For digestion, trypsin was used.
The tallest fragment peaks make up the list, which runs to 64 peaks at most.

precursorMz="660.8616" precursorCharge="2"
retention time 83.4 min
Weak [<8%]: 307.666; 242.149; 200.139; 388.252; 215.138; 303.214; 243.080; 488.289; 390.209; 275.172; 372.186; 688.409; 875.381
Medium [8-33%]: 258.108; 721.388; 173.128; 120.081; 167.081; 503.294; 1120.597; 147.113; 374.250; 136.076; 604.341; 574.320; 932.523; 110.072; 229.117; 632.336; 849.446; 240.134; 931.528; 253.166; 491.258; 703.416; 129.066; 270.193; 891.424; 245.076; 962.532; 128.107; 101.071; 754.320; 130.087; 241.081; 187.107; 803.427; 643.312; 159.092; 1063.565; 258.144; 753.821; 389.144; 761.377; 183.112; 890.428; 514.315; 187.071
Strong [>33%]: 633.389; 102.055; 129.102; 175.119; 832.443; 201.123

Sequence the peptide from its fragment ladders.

Converting the precursor at m/z 660.8616 (2+) to neutral mass gives 1319.709 Da.

y ladder from the C-terminus, baseline water + proton = 19.018:
y1 147.113: +128.095 = K
y2 275.172: +128.059 = Q
y3 388.252: +113.080 = L/I
y ion 574.320: +186.068 = maybe W, or A + D, or E + G; order not shown
y ion 721.388: +147.068 = F
y ion 849.446: +128.058 = Q
y ion 962.532: +113.086 = L/I
y ion 1063.565: +101.033 = T
y ion 1120.597: +57.032 = G
Taking the last y ion from MH+ leaves 200.12 = maybe L/I + S, or T + V; order not shown

b ladder, starting at 1.007 for a proton, read from the N-terminus:
b2 201.123: +200.116 = maybe L/I + S, or T + V; order not shown
b3 258.144: +57.021 = G

From these steps alone: <200.116>GTLQF<186.068>LQK. L is written for L/I.

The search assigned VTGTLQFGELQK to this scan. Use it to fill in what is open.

- VT: calculated 200.116, observed 200.116
- GE: calculated 186.064, observed 186.068
The peptide's calculated mass is 1319.709 Da.

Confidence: 99%
Assignments: imm Q (101.071), imm E (102.055), imm F (120.081), y(1)-H2O (129.102), y(1)-NH3 (130.087), y(1) (147.113), a(2) (173.128), b(2)-H2O (183.112), b(2) (201.123), b(3)-H2O (240.134), b(3) (258.144), y(2) (275.172), y(3) (388.252), y(5) (574.320), y(6) (721.388), y(7) (849.446), y(8) (962.532), y(9) (1063.565), y(10) (1120.597)
Probably mixed in: AGEMVEVLTSQR, charge 2, m/z 660.33; its peaks: b(2) (129.066), y(1) (175.119), b(3) (258.108), y(3) (390.209), y(4) (491.258), y(5) (604.341)